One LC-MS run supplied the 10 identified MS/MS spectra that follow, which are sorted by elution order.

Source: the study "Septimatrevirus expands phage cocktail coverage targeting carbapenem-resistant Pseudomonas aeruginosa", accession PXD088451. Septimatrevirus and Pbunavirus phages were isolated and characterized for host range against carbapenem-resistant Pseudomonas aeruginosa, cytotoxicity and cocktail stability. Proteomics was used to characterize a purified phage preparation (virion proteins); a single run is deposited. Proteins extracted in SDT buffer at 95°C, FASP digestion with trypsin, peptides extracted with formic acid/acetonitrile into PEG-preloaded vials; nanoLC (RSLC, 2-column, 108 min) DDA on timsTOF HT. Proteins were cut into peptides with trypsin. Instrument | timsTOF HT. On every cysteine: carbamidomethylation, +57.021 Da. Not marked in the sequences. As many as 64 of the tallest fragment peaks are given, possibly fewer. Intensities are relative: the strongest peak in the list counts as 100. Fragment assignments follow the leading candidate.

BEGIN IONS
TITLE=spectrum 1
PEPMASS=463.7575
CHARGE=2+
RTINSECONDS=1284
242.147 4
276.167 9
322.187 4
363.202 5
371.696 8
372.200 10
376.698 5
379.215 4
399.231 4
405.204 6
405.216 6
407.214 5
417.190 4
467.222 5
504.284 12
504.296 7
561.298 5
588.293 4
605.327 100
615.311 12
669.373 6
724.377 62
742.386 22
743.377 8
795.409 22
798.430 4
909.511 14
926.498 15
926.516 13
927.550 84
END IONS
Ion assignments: 276.167: y2 +TR | 405.204: y3 +E | 504.284: y4 +V | 605.327: y5 +T | 742.386: y6 +H | 371.696: y6^2+ | 407.214: y7^2+ +A | 322.187: b3 +LAH | 376.698: b7^2+ | 588.293: y5-NH3 | 724.377: y6-H2O | 795.409: y7-H2O | 504.296: b5-H2O | 467.222: internal HTVE
ID: LAHTVETR (prob. 0.99)
Precursor neutral mass: 925.500 Da

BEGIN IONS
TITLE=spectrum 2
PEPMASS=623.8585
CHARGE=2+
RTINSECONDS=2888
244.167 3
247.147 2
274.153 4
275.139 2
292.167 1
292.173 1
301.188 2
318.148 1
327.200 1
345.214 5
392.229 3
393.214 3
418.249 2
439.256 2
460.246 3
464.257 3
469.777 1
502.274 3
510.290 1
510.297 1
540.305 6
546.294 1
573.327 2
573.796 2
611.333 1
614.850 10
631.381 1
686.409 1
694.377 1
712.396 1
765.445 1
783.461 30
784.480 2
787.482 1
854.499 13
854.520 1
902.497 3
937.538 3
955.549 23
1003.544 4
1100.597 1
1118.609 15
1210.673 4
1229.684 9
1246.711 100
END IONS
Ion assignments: 244.167: y2 +PK | 345.214: y3 +T | 460.246: y4 +D | 573.327: y5 +L | 686.409: y6 +L | 783.461: y7 +P | 392.229: y7^2+ | 854.499: y8 +A | 955.549: y9 +T | 1118.609: y10 +Y | 292.167: b2 +KY | 393.214: b3 +T | 464.257: b4 +A | 787.482: b7 +PLL | 902.497: b8 +D | 1003.544: b9 +T | 502.274: b9^2+ | 1100.597: b10 +P | 327.200: y3-H2O | 765.445: y7-H2O | 937.538: y9-H2O | 274.153: b2-H2O | 275.139: b2-NH3 | 614.850: precursor-H2O^2+ | 1246.711: precursor | 439.256: internal PLLD | 540.305: internal PLLDT
ID: KYTAPLLDTPK (prob. 0.99)
Precursor neutral mass: 1245.702 Da

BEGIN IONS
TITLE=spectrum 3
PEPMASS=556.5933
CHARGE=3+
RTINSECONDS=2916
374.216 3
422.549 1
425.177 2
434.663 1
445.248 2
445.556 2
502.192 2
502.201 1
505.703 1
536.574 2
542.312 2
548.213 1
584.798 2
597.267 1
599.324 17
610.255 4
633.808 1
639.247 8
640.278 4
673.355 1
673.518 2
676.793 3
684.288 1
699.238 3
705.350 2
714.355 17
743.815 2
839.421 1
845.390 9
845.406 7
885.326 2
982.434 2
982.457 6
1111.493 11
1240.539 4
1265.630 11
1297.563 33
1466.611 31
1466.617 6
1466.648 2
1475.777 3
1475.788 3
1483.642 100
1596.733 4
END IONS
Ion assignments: 374.216: y3 +QAR | 445.248: y4 +A | 542.312: y5 +P | 599.324: y6 +G | 714.355: y7 +D | 845.390: y8 +M | 982.457: y9 +H | 1111.493: y10 +E | 1240.539: y11 +E | 1297.563: y12 +G | 1483.642: y13 +W | 1596.733: y14 +I | 640.278: y12-H2O^2+ | 1466.611: y13-NH3 | 502.192: internal WGEE
ID: AIWGEEHMDGPAQAR (prob. 0.99)
Source protein: Terminase small subunit (A0A6M4B776)
Precursor neutral mass: 1666.758 Da

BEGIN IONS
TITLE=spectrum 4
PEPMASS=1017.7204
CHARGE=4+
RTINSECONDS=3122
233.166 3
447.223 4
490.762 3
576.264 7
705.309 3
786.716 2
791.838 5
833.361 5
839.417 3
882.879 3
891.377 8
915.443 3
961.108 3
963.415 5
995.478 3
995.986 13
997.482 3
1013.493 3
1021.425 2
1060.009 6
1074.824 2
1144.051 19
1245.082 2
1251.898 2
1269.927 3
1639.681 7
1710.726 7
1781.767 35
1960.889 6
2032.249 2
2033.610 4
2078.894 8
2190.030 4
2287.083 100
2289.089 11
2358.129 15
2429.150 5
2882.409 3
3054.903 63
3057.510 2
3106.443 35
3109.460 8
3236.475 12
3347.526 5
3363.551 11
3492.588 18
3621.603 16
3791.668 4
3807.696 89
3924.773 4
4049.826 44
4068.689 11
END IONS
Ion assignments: 490.762: y9^2+ | 995.478: y18^2+ | 1060.009: y19^2+ +E | 2190.030: y20 +A | 2287.083: y21 +P | 1144.051: y21^2+ | 2358.129: y22 +A | 786.716: y22^3+ | 2429.150: y23 +A | 3106.443: y29 | 3363.551: y31 +QE | 3492.588: y32 +E | 3621.603: y33 +E | 3807.696: y35 +GE | 1960.889: y36^2+ +L | 447.223: b4 | 576.264: b5 +E | 705.309: b6 +E | 833.361: b7 +Q | 791.838: b13^2+ | 1639.681: b14 +G | 1710.726: b15 +A | 1781.767: b16 +A | 891.377: b16^2+ | 2078.894: b19 +PAE | 882.879: b16-NH3^2+ | 233.166: a2
ID: FLGEEEQEPEHQEGAAPAEPTDSEHLTEHPTLEGAQK (prob. 0.90)
Source protein: Virion protein (A0A6M4B745)
Precursor neutral mass: 4066.852 Da

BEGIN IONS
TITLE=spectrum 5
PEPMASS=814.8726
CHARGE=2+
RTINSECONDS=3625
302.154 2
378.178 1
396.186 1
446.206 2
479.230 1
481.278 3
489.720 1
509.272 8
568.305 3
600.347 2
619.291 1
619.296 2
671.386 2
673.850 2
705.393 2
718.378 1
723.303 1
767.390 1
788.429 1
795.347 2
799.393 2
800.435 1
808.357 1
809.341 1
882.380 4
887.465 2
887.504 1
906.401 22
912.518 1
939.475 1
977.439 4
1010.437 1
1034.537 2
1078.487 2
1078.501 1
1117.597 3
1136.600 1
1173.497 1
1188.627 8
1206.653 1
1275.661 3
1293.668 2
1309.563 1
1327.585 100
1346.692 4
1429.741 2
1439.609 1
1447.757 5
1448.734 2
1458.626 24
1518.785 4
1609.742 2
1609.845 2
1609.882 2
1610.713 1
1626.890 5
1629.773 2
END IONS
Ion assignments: 795.347: y7 | 882.380: y8 +S | 1010.437: y9 +Q | 1173.497: y10 +Y | 1327.585: y12 +PG | 1458.626: y13 +M | 302.154: b3 +GLM | 619.291: b6 +PGY | 1309.563: y12-H2O
ID: GLMPGYQSADEFADK (prob. 0.90)
Precursor neutral mass: 1627.731 Da

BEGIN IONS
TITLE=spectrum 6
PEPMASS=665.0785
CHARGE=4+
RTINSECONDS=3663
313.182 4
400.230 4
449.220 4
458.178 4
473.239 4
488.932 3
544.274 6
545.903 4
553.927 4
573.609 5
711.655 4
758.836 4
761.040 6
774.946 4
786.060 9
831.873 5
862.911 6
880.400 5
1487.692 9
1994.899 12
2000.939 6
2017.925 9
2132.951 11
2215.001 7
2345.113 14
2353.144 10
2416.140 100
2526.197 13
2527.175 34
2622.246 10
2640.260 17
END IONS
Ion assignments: 473.239: y4 | 544.274: y5 +A | 1487.692: y13 | 2017.925: y18 | 2132.951: y19 +D | 711.655: y19^3+ | 2345.113: y21 +IV | 2416.140: y22 +A | 2000.939: b18 | 2215.001: y20-NH3 | 2526.197: y23-H2O | 2527.175: y23-NH3
ID: LQAIVDSAEKDGVHFDQM(+15.99)IAPDNK (prob. 0.90)
Precursor neutral mass: 2656.285 Da

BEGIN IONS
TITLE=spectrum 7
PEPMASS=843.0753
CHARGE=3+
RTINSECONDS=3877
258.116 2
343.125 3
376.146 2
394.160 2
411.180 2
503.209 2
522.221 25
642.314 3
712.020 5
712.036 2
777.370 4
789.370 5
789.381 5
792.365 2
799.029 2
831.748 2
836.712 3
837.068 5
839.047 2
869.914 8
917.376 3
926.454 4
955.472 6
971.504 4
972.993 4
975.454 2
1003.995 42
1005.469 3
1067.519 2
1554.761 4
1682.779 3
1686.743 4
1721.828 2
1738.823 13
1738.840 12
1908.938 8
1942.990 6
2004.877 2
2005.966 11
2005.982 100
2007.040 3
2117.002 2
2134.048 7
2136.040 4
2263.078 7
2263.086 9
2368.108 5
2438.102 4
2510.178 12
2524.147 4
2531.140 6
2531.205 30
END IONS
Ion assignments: 1738.823: y14 | 869.914: y14^2+ | 926.454: y15^2+ +I | 1908.938: y16 +G | 2005.982: y17 +P | 2134.048: y18 +Q | 1067.519: y18^2+ | 712.020: y18^3+ | 2263.078: y19 +E | 394.160: b3 +YTE | 522.221: b4 +Q | 789.381: b7 +PGI | 975.454: b8 +W | 2117.002: y18-NH3 | 376.146: b3-H2O | 837.068: precursor-H2O^3+
ID: YTEQPGIWNGTPYEVVQDKM(+15.99)R (prob. 0.90)
Source protein: Virion protein (A0A6M4B745)
Precursor neutral mass: 2526.204 Da

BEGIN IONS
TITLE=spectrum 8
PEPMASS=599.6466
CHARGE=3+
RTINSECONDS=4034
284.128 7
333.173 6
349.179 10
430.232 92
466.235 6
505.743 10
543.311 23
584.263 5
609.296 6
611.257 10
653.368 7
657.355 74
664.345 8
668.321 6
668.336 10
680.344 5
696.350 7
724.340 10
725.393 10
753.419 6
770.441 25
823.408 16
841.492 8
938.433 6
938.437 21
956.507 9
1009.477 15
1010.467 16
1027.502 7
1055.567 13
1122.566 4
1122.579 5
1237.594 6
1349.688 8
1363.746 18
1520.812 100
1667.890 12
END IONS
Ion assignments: 333.173: y3 +ADK | 430.232: y4 +P | 543.311: y5 +I | 657.355: y6 +N | 770.441: y7 +L | 841.492: y8 +A | 956.507: y9 +D | 1055.567: y10 +V | 653.368: y12^2+ +HI | 725.393: y14^2+ +SG | 1520.812: y15 +A | 1667.890: y16 +F | 1027.502: b10 | 753.419: y7-NH3 | 611.257: b6-H2O | 724.340: b7-H2O | 823.408: b8-H2O | 938.437: b9-H2O | 1009.477: b10-H2O | 1122.566: b11-H2O | 1237.594: b12-NH3 | 1349.688: b13-H2O
ID: EFASGHIVDALNIPADK (prob. 0.99)
Precursor neutral mass: 1795.918 Da

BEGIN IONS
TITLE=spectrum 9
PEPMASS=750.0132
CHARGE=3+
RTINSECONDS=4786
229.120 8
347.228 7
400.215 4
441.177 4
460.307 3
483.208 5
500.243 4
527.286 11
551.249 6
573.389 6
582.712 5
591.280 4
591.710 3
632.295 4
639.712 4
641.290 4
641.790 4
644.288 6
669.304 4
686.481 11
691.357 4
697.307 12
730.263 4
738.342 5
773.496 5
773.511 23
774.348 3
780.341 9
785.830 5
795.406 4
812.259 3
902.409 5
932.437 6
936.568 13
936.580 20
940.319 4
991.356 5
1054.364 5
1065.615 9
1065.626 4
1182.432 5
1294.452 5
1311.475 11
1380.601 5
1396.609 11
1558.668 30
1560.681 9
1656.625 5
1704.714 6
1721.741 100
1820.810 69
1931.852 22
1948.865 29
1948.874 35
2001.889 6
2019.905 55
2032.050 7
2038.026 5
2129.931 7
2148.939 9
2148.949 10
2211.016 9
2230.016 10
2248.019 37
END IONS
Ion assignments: 932.437: y7 | 641.290: y10^2+ +YAD | 1558.668: y12 +YN | 1721.741: y13 +Y | 1820.810: y14 +V | 1948.865: y15 +Q | 2019.905: y16 +A | 2148.949: y17 +E | 229.120: b2 +VE | 527.286: b5 +AQV | 1704.714: y13-NH3 | 1931.852: y15-NH3 | 2001.889: y16-H2O | 2248.019: precursor | 441.177: internal YYN | 641.790: y10^2+ M+1
ID: VEAQVYYNYADHIMDNFR (prob. 0.99)
Precursor neutral mass: 2247.018 Da

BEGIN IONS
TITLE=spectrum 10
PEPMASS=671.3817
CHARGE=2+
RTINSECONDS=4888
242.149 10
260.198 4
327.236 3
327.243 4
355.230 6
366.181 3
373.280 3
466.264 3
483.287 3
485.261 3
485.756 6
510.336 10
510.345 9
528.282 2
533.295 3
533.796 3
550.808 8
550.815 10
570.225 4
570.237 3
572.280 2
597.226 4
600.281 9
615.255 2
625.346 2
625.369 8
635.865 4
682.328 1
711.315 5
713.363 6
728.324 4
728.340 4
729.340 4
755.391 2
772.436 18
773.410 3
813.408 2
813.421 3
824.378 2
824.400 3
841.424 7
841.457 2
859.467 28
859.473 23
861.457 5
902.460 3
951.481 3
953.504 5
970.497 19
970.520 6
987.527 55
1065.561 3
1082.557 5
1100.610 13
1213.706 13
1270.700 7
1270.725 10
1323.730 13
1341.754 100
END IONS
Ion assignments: 260.198: y2 +LK | 373.280: y3 +L | 510.336: y4 +H | 625.369: y5 +D | 772.436: y6 +F | 859.467: y7 +S | 987.527: y8 +Q | 1100.610: y9 +L | 550.808: y9^2+ | 1213.706: y10 +L | 1270.725: y11 +G | 635.865: y11^2+ | 242.149: b3 +AGL | 355.230: b4 +L | 483.287: b5 +Q | 1082.557: b10 | 841.457: y7-H2O | 970.497: y8-NH3 | 485.261: y8-H2O^2+ | 485.756: y8-NH3^2+ | 466.264: b5-NH3 | 951.481: b9-H2O | 327.236: a4 | 1341.754: precursor
ID: AGLLQSFDHLLK (prob. 0.99)
Precursor neutral mass: 1340.749 Da